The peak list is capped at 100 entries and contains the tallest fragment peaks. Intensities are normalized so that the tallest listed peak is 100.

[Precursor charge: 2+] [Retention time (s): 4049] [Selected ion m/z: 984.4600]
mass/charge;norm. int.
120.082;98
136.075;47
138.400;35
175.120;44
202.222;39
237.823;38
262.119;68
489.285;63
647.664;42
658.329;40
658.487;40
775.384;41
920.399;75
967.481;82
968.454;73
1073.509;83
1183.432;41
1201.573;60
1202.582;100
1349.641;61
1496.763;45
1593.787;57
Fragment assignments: {"120.08": "immonium F", "1073.51": "y9", "968.45": "y8-H2O", "262.12": "b2", "489.29": "y4", "1201.57": "y10", "136.08": "immonium Y", "175.12": "y1"}
Candidate sequences:
1. FNNPFFQSGYNYSNLR: strong
Modifications: none
Calculated mass: 1966.8962 Da
Share of listed intensity explained: 42%
Cleavages seen: 5 of 15
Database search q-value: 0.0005
Protein: Mitochondrial magnesium exporter 1 (MME1, Q03829)
Neutral mass: 1966.905 Da
Residues the ladder does not order: F1-N2, N3-F6, S8-Y12, S13-L15

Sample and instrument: The sample under study is from Saccharomyces cerevisiae. Recorded for this sample: material: mitochondria; genotype: wild type; method: Orbitrap Exploris 480, DDA positive mode. The protease here was trypsin. The fragments were produced by HCD.